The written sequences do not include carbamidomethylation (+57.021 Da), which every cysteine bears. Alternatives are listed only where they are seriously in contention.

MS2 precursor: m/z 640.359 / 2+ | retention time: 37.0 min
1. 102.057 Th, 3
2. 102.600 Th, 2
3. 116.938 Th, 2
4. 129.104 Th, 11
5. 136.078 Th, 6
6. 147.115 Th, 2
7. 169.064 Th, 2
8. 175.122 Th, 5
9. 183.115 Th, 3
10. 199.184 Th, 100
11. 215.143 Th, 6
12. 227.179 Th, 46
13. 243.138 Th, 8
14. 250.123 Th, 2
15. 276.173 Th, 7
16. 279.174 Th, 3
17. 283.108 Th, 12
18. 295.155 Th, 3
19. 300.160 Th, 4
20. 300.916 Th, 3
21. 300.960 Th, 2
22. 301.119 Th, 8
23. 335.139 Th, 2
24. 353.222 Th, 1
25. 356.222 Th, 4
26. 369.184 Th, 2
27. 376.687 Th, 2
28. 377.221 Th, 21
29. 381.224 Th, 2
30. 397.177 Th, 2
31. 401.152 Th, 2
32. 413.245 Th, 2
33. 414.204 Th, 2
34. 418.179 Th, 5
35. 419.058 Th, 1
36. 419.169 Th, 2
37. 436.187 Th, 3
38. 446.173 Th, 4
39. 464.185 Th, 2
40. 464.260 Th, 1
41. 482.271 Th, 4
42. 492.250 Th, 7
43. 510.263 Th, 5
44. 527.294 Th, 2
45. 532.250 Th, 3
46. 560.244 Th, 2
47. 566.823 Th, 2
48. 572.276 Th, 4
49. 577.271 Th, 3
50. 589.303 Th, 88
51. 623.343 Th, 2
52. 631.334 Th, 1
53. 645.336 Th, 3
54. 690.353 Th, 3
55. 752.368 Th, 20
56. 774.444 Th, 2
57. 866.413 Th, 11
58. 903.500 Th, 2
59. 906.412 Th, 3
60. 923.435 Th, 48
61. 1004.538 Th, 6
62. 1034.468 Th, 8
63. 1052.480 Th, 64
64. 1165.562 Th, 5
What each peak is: 102.057 [imm(E)] | 129.104 [y1-H2O] | 147.115 [y1] | 276.173 [b2] | 377.221 [b3] | 566.823 [y10^2] | 631.334 [precursor-H2O^2] | 774.444 [y7] | 903.500 [y8] | 1004.538 [y9]
Top candidate: FKTEQGELSLK
Match probability: 0.90
Modified residues: none | Theoretical neutral mass: 1278.6820 Da | Explained intensity: 9% | Bond coverage: 5 of 10 | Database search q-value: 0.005 | Precursor neutral mass: 1278.703 Da | Stretches of unproven order: Q5-L10
Probably co-isolated: LLEGNYPDTTR [z=2] - 175.122 [y1] | 227.179 [b2] | 356.222 [b3] | 413.245 [b4] | 492.250 [y4] | 589.303 [y5] | 690.353 [b6] | 752.368 [y6] | 866.413 [y7] | 923.435 [y8] | 1052.480 [y9] | 1165.562 [y10]

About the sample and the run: Sample conditions: material: bacterial cells; medium: meat simulation medium; time: exponential growth phase. The digest was prepared with trypsin. Acquisition details: instrument Q Exactive HF-X, fragmentation HCD.